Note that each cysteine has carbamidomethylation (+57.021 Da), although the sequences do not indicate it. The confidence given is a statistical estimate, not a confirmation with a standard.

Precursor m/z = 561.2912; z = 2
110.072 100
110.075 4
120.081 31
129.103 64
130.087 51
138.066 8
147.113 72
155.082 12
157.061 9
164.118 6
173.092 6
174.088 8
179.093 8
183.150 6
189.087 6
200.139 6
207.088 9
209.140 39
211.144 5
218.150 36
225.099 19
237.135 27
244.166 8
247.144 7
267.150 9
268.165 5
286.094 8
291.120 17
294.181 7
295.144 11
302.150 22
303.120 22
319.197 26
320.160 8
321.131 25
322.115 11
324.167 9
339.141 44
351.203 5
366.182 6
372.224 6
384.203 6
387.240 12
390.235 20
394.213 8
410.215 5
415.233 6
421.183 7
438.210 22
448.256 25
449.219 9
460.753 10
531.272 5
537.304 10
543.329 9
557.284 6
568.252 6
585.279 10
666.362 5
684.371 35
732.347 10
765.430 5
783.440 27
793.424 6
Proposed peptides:
- NSHVFFATAK - 0.99
Modified residues: none
Elemental formula: C52H76N14O14
Calculated mass: 1120.5665 Da
Error: +1.2 ppm
Intensity explained: 82%
Backbone bonds with an ion: 8 of 9
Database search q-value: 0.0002
Protein: Cadherin-17 (Cdh17, Q9R100)
Organism: Mus musculus
Explained peaks: {"147.113": "y1", "218.150": "y2", "319.197": "y3", "390.235": "y4", "537.304": "y5", "684.371": "y6", "783.440": "y7", "460.753": "y8++", "339.141": "b3", "438.210": "b4", "585.279": "b5", "732.347": "b6", "129.103": "y1-H2O", "130.087": "y1-NH3", "200.139": "y2-H2O", "372.224": "y4-H2O", "666.362": "y6-H2O", "765.430": "y7-H2O", "321.131": "b3-H2O", "322.115": "b3-NH3", "421.183": "b4-NH3", "568.252": "b5-NH3", "174.088": "a2", "410.215": "a4", "557.284": "a5", "155.082": "int AT-H2O", "173.092": "int AT", "207.088": "int SH-H2O", "209.140": "int HV-CO", "225.099": "int SH", "237.135": "int HV", "247.144": "int VF", "267.150": "int FF-CO", "295.144": "int FF", "302.150": "int FAT-H2O", "320.160": "int FAT", "324.167": "int SHV", "366.182": "int FFA", "384.203": "int HVF", "394.213": "int VFF", "531.272": "int HVFF", "110.072": "Imm-H", "120.081": "Imm-F"}

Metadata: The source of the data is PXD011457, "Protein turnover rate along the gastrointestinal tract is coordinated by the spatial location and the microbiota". The material is from Mus musculus. Recorded for this sample: treatment: germ-free. Proteins were proteolysed with trypsin. Fragmentation technique: HCD.